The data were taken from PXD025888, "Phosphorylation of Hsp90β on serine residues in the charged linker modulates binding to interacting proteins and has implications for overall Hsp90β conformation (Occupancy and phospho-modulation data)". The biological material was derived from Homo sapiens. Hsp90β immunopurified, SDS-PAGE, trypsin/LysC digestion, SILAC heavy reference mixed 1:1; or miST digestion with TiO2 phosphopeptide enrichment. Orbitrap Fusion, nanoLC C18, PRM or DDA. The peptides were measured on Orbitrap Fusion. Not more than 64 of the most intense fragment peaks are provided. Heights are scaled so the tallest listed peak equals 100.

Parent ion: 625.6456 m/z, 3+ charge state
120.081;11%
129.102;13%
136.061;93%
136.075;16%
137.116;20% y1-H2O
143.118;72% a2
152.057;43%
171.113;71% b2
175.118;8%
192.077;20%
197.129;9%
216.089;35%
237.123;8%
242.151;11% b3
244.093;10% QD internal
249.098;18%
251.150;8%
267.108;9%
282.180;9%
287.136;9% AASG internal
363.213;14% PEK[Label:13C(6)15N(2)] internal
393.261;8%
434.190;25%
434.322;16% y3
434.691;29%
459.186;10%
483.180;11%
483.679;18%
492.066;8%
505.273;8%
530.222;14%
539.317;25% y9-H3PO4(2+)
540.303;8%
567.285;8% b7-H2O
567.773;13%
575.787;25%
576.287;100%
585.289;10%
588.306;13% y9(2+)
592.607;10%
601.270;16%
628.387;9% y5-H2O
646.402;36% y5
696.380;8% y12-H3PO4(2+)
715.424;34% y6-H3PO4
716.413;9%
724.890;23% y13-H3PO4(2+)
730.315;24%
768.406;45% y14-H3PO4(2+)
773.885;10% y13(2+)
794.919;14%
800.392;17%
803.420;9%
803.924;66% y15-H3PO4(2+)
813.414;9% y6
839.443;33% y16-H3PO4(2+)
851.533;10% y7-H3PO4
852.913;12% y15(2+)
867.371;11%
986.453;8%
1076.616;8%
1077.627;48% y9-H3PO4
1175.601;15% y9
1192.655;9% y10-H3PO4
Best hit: VAASGAQDPEK[Label:13C(6)15N(2)]S[Phospho]PDR[Label:13C(6)15N(4)]LK[Label:13C(6)15N(2)]
Probability correct: 99%
Chemical formula: C56[13C]18H126N15[15N]8O30P | Intensity explained: 47% | Protein: Centrosome and spindle pole-associated protein 1 (CSPP1, Q1MSJ5) | Location: 448-464 | Taxon: Homo sapiens